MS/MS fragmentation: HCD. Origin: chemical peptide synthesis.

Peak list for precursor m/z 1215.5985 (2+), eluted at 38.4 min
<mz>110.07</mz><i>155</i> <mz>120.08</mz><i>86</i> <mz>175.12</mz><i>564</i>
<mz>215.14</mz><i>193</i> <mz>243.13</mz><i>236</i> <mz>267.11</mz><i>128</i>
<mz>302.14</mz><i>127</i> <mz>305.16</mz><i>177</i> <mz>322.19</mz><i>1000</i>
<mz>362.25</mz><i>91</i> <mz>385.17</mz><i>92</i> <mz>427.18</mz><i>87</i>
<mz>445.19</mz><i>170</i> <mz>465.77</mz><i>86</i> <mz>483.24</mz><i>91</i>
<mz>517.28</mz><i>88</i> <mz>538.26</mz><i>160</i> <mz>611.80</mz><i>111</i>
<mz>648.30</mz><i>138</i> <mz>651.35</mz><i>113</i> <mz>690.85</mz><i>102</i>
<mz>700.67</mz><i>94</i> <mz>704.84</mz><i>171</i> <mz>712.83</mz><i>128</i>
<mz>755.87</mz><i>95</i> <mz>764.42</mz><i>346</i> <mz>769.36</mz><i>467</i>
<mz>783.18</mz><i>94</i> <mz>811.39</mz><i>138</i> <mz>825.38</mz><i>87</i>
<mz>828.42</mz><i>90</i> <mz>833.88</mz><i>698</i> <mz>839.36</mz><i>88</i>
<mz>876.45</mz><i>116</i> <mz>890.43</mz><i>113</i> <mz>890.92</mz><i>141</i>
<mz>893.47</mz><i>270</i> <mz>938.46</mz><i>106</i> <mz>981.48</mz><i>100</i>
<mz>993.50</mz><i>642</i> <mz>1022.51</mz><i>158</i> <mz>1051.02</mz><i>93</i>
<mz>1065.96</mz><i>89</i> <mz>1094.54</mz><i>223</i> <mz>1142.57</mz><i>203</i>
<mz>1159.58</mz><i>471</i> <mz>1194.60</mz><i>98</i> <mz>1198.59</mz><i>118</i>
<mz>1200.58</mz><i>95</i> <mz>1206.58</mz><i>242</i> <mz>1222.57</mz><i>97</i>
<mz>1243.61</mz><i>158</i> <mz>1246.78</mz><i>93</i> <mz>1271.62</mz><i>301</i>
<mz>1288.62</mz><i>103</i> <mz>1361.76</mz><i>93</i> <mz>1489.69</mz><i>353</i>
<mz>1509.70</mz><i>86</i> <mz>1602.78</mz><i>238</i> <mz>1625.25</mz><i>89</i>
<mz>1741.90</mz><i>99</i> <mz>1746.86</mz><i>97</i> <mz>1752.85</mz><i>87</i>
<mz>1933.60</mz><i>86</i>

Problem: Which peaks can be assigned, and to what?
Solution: 175.12 y1, 322.19 y2, 538.26 y4, 651.35 y5, 764.42 y6, 893.47 y7, 1022.51 y8, 1159.58 y9, 1288.62 y10, 1489.69 y12, 1602.78 y13, 993.50 y16²⁺, 1051.02 y17²⁺, 1094.54 y18²⁺, 243.13 b2, 445.19 b4, 828.42 b7, 1142.57 b10, 1271.62 b11, 704.84 b12²⁺, 769.36 b13²⁺, 833.88 b14²⁺, 890.43 b15²⁺, 305.16 y2-NH3, 876.45 y7-NH3, 427.18 b4-H2O, 811.39 b7-NH3, 825.38 b14-NH3²⁺, 938.46 b16-NH3²⁺, 981.48 b17-H2O²⁺, 215.14 a2, 1206.58 prec-H2O²⁺, 267.11 internal EH, 302.14 internal SDV, 110.07 Imm-H, 120.08 Imm-F

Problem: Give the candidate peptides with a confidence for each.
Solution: LESDVQRISNEHEELISEFR - 99%

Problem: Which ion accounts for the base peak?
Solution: m/z 322.19 is identified as y2, representing the last 2 residues (FR), charge 1+.

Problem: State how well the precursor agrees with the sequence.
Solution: The theoretical m/z is 1215.5984, which gives an error of +0.1 ppm.